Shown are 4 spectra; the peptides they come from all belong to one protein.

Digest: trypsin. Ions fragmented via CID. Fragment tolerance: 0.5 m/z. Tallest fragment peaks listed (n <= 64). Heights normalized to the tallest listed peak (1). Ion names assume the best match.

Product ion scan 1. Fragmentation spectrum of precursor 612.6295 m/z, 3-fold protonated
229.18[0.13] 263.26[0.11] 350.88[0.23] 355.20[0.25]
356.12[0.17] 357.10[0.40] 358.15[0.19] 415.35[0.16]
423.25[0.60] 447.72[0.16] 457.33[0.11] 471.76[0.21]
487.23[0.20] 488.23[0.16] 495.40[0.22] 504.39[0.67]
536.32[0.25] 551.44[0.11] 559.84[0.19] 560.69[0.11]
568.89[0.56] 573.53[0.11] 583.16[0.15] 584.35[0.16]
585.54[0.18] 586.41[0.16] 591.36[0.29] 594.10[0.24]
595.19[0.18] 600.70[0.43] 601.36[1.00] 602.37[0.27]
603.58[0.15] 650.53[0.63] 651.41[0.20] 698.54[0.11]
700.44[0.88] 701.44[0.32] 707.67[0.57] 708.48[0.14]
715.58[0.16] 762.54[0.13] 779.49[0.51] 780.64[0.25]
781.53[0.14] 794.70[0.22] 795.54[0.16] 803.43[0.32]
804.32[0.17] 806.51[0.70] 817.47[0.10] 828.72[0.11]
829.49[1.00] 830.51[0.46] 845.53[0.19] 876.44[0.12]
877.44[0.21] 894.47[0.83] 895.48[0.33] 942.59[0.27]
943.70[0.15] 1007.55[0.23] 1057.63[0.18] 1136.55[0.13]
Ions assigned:
- y3 +M[+15.9949]EK, 423.25
- y4 +L, 536.32
- y5 +N, 650.53
- y6 +E, 779.49
- y7 +D, 894.47
- y7^2, 447.72
- y8 +L, 1007.55
- y8^2, 504.39
- y9 +E, 1136.55
- y9^2, 568.89
- y13^2, 803.43
- b5, 601.36
- b6 +V, 700.44
- b7 +E, 829.49
- b7^2, 415.35
- b8 +L, 942.59
- b8^2, 471.76
- b9 +D, 1057.63
- b10^2 +E, 594.10
- b12^2 +NL, 707.67
- b14^2 +M[+15.9949]E, 845.53
- y7-H2O, 876.44
- y7-NH3, 877.44
- b5-NH3, 584.35
- b12-H2O^2, 698.54
- b5 13C, 602.37
- y5 13C, 651.41
- b6 13C, 701.44
- y6 13C, 780.64
- b7 13C, 830.51
- y7 13C, 895.48
- b8 13C, 943.70
Putative peptide: MVEQIVELDENLM[+15.9949]EK [near certain]

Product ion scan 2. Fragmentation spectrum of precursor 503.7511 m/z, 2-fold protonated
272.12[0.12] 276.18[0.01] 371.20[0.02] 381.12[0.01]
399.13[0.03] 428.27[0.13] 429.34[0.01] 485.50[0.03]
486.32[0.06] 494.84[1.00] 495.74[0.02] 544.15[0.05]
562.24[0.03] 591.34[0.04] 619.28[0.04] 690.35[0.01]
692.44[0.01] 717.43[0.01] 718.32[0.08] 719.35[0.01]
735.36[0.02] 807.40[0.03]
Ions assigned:
- y2 +PR, 272.12
- y3 +V, 371.20
- y4 +G, 428.27
- y5 +Y, 591.34
- y7 +DT, 807.40
- b7, 735.36
- b4-NH3, 399.13
- b5-NH3, 562.24
- b6-NH3, 619.28
- b7-NH3, 718.32
- parent-H2O^2, 494.84
- y4 13C, 429.34
- b7-NH3 13C, 719.35
Putative peptide: QADTYGVPR [near certain]

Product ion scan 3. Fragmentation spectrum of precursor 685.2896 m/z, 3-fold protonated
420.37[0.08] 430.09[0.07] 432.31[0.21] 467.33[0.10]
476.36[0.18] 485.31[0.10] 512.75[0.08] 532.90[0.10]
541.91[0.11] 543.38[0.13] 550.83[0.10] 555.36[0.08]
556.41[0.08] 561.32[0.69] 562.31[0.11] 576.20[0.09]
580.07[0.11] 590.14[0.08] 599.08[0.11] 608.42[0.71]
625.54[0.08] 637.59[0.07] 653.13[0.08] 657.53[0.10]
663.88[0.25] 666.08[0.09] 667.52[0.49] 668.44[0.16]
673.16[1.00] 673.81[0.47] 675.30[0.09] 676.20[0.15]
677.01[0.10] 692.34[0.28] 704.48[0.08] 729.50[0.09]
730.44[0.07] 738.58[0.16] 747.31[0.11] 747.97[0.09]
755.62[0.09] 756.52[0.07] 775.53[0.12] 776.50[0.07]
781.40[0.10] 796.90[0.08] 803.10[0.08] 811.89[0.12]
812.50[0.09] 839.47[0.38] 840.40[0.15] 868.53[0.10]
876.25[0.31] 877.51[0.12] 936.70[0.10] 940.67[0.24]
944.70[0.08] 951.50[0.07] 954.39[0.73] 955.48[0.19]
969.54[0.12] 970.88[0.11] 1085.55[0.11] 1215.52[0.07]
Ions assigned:
- y3 +QER, 432.31
- y4 +E, 561.32
- y5 +M, 692.34
- y6 +F, 839.47
- y6^2, 420.37
- y7 +D, 954.39
- y8 +M, 1085.55
- y10^2 +ST, 637.59
- y11^2 +A, 673.16
- y17^2, 970.88
- b8, 781.40
- b9 +S, 868.53
- b10 +T, 969.54
- b10^2, 485.31
- b11^2 +M, 550.83
- b12 +D, 1215.52
- b12^2, 608.42
- b14^2 +FM, 747.31
- b15^2 +E, 811.89
- b16^2 +Q, 876.25
- b17^2 +E, 940.67
- y5-NH3, 675.30
- b10-H2O, 951.50
- b10-H2O^2, 476.36
- b11-H2O^2, 541.91
- b14-H2O^2, 738.58
- b15-H2O^2, 803.10
- y8^2 or y4-H2O, 543.38
- y4 13C, 562.31
- y6 13C, 840.40
- y7 13C, 955.48
Putative peptide: IGETHDGASTMDFMEQER [near certain]

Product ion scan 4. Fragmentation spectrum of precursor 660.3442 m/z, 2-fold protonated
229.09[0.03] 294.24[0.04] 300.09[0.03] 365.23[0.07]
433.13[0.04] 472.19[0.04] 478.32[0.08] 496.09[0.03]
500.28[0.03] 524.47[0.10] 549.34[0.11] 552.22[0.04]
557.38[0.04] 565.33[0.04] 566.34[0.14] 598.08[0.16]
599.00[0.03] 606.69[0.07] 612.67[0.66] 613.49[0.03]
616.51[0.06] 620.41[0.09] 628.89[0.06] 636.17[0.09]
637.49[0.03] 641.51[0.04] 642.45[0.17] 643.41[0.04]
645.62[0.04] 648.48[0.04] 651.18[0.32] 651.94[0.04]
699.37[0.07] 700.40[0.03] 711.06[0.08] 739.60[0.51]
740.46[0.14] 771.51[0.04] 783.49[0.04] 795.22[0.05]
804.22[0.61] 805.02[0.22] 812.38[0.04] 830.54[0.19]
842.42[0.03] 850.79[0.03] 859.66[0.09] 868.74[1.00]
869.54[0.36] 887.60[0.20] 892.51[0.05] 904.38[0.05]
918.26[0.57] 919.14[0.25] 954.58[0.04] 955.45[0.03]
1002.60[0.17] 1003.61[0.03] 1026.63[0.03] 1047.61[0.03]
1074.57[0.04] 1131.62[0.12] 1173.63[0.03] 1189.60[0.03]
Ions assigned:
- y2 +FK, 294.24
- y3 +A, 365.23
- y4 +L, 478.32
- y5 +A, 549.34
- y6 +A, 620.41
- y8 +PL, 830.54
- y9 +G, 887.60
- y10 +D, 1002.60
- y11 +E, 1131.62
- y11^2, 566.34
- b4, 433.13
- b8, 771.51
- b9 +A, 842.42
- b10 +L, 955.45
- b11 +A, 1026.63
- b12 +F, 1173.63
- b3-H2O, 300.09
- b5-H2O, 472.19
- parent-H2O^2, 651.18
- y10 13C, 1003.61
Putative peptide: STEDGPLAALAFK [near certain]

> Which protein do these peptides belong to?
Elongation factor G (fusA, A0A1M5ZRX4, Butyrivibrio fibrisolvens).

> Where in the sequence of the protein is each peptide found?
IGETHDGASTMDFMEQER (41-58), QADTYGVPR (135-143), MVEQIVELDENLMEK (227-241), STEDGPLAALAFK (314-326).

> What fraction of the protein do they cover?
55 of its 706 residues (8%).